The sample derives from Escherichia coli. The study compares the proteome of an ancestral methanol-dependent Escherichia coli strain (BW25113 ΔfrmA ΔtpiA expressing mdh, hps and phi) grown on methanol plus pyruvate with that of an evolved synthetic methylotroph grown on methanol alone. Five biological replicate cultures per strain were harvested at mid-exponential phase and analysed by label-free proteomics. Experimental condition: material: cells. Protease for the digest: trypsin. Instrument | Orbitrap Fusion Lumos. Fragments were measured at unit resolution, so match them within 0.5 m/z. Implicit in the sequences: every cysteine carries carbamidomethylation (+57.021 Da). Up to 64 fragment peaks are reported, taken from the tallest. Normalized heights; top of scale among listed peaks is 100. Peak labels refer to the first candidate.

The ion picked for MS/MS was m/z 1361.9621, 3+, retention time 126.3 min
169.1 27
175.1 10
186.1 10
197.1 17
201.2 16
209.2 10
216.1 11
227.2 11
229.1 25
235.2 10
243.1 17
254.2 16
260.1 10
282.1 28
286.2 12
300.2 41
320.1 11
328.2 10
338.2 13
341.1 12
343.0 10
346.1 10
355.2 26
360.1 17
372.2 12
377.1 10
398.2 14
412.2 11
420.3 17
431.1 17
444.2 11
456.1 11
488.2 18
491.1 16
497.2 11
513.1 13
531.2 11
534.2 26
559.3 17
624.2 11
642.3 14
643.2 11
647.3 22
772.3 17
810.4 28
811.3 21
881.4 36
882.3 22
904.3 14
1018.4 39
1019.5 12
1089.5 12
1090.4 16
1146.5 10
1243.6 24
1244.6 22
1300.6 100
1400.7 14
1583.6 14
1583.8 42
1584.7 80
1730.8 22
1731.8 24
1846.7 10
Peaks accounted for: 1300.6 = y12, 1583.8 = y15, 300.2 = b3, 1018.4 = y9, 881.4 = y8, 282.1 = b3-H2O, 810.4 = y7, 169.1 = b2, 534.2 = y5, 1731.8 = y16 M+1, 1243.6 = y11, 882.3 = y8 M+1, 1244.6 = y11 M+1, 647.3 = y6, 1730.8 = y16, 772.3 = b7-NH3, 420.3 = y4, 431.1 = b4, 559.3 = b5, 642.3 = b6-H2O, 904.3 = b8, 1089.5 = b10, 1019.5 = y9 M+1, 175.1 = y1, 1146.5 = y10
Sequences that fit: {"APMMQTEDGQIEESYSISAGLDFPSVGPQHAYLNSTGR": "good, 90%"}
PTMs: none; Chemical formula: C175H267N47O62S2; Calculated mass: 4082.8626 Da; Share of listed intensity explained: 52%; Bonds covered: 18 of 37; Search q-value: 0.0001; Protein's organism: Escherichia coli; Precursor neutral mass: 4082.864 Da